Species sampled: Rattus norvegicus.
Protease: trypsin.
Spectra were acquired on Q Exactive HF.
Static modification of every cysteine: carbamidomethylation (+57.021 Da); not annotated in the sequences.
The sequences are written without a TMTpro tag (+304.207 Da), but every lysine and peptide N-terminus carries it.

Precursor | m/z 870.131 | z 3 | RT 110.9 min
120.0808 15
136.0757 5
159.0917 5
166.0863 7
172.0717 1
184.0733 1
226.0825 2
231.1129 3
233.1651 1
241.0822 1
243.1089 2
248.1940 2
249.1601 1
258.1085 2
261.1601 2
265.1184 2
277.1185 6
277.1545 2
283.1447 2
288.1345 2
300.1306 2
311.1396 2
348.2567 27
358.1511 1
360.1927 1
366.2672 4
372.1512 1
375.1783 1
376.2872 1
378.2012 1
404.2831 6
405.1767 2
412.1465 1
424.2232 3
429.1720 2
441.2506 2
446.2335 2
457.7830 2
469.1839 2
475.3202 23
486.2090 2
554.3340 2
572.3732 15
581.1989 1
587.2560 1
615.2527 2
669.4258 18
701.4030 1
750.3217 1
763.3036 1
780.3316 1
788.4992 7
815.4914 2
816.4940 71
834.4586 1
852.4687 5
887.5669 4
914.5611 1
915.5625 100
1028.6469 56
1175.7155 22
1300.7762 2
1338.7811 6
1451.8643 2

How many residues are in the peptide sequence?
Residues: 19.

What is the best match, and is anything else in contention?
VAPPFVLFYLIYTWGNQEF
Certainty: high

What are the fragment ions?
[(166.0863, "y1+"), (780.3316, "y6+"), (404.2831, "b1+"), (475.3202, "b2+"), (572.3732, "b3+"), (669.4258, "b4+"), (816.4940, "b5+"), (915.5625, "b6+"), (1028.6469, "b7+"), (1175.7155, "b8+"), (1338.7811, "b9+"), (1451.8643, "b10+"), (277.1185, "y2-H2O+"), (405.1767, "y3-H2O+"), (763.3036, "y6-NH3+"), (376.2872, "a1+"), (788.4992, "a5+"), (887.5669, "a6+"), (172.0717, "internal-GN"), (233.1651, "internal-LF-CO"), (243.1089, "internal-NQ"), (249.1601, "internal-YL-CO"), (258.1085, "internal-QE"), (261.1601, "internal-LF"), (265.1184, "internal-YT"), (277.1545, "internal-YL"), (283.1447, "internal-FY-CO"), (288.1345, "internal-TW"), (300.1306, "internal-GNQ"), (311.1396, "internal-FY"), (358.1511, "internal-WGN"), (360.1927, "internal-IYT-H2O"), (372.1512, "internal-NQE"), (378.2012, "internal-IYT"), (424.2232, "internal-LFY"), (429.1720, "internal-GNQE"), (441.2506, "internal-PPFV"), (486.2090, "internal-WGNQ"), (554.3340, "internal-PPFVL"), (701.4030, "internal-PPFVLF"), (120.0808, "F immonium"), (136.0757, "Y immonium"), (159.0917, "W immonium")]

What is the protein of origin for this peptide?
Cytochrome b-c1 complex subunit 8 (Uqcrq, Q7TQ16), residues 49 to 67.

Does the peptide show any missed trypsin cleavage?
Missed cleavages: none.

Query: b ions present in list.
b1, b2, b3, b4, b5, b6, b7, b8, b9 and b10.

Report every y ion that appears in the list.
y1 and y6.